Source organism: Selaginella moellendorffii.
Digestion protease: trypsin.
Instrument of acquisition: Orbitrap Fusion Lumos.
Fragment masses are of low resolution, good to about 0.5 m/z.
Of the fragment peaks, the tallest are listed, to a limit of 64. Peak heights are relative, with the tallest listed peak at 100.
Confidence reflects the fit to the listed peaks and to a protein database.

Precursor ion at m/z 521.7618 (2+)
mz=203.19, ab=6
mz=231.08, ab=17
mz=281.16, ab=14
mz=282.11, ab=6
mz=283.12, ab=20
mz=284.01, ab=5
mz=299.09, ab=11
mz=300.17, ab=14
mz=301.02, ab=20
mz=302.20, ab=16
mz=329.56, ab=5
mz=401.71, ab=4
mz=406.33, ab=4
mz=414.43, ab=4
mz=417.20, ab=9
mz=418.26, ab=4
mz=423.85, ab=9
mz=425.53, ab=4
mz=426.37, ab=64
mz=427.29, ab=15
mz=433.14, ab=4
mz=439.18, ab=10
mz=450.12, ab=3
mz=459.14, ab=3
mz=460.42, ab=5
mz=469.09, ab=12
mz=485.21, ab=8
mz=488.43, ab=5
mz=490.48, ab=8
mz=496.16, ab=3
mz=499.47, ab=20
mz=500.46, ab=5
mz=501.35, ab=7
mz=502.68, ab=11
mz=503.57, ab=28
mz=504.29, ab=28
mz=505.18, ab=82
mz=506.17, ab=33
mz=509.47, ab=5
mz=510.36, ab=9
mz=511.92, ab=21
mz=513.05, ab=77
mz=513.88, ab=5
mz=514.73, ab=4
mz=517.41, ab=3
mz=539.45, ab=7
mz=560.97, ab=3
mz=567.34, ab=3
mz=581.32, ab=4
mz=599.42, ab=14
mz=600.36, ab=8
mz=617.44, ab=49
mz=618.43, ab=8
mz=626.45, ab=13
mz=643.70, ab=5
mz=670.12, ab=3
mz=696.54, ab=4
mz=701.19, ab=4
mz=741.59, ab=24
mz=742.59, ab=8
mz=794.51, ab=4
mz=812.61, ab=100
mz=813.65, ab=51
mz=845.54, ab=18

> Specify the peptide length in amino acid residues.
The peptide is 10 residues long.

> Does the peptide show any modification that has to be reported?
Nope.

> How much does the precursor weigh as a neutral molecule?
That works out to 1041.509 Da: (m/z − 1.00728) × 2.

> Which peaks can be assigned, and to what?
203.19 is a2, 231.08 is b2, 302.20 is b3, 417.20 is b4, 426.37 is y4, 427.29 is y4 M+1, 504.29 is b5, 513.05 is parent-H2O²⁺, 539.45 is y5, 599.42 is b6-H2O, 617.44 is b6, 618.43 is b6 M+1, 626.45 is y6, 741.59 is y7, 742.59 is y7 M+1, 794.51 is y8-H2O, 812.61 is y8, 813.65 is y8 M+1

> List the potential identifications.
  TEADSLPGPR: 0.99

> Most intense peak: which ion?
m/z 812.61 = y8; the last 8 residues (ADSLPGPR), charge 1+.

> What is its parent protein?
Peroxidase (SELMODRAFT_269699, D8T504), residues 158 to 167.

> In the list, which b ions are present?
b2, b3, b4, b5 and b6.

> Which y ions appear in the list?
y4, y5, y6, y7 and y8.